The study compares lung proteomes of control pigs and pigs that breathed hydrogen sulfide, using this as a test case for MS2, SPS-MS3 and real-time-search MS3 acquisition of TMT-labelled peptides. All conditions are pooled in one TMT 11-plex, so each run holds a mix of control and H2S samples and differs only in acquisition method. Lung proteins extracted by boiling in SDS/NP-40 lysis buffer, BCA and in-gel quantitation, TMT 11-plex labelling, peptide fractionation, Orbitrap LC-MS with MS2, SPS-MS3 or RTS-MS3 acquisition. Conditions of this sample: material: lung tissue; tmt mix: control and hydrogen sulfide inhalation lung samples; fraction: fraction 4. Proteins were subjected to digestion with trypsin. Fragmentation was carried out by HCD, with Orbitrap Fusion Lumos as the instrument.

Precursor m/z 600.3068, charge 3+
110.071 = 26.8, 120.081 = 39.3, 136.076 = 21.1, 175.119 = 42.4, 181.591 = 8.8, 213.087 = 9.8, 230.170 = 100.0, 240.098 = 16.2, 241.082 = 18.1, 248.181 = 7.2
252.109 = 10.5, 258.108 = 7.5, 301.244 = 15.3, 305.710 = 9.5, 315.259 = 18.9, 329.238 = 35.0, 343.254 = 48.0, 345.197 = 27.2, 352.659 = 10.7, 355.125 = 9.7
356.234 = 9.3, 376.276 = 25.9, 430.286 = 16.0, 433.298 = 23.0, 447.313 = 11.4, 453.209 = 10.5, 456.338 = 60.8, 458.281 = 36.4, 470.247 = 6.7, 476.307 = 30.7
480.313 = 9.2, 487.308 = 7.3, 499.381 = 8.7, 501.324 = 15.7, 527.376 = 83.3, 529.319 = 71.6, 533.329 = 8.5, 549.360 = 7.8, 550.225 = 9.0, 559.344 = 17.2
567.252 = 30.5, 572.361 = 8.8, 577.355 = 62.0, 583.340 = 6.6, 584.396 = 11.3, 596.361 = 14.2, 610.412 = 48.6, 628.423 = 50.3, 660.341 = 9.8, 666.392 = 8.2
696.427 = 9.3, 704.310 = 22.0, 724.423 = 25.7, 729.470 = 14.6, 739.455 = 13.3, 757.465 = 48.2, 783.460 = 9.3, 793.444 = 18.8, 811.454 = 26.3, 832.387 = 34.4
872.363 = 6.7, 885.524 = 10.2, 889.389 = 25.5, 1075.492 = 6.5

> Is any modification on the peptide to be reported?
Yes, it is modified: a TMT 6/10/11-plex tag on the N-terminus.

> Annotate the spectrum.
110.071: imm H
120.081: imm F
136.076: imm Y
175.119: y1
230.170: intact tag
301.244: a1
329.238: b1
352.659: y5++
453.209: y3
476.307: b2
549.360: a3
550.225: y4-NH3
559.344: b3-H2O
567.252: y4
577.355: b3
696.427: a4
704.310: y5
724.423: b4
783.460: a5
793.444: b5-H2O
811.454: b5
872.363: y7-NH3
889.389: y7
1075.492: y9

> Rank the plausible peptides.
[TMT6plex]-VFTFSVGQHNYDR (prob. 99%)

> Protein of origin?
Calcium voltage-gated channel auxiliary subunit alpha2delta 1 (CACNA2D1, A0A4X1SL12), residues 384 to 396; the same sequence is also encoded elsewhere (other genes: 10).

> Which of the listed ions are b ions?
b1, b2, b3, b4 and b5.

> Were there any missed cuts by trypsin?
No missed cleavages.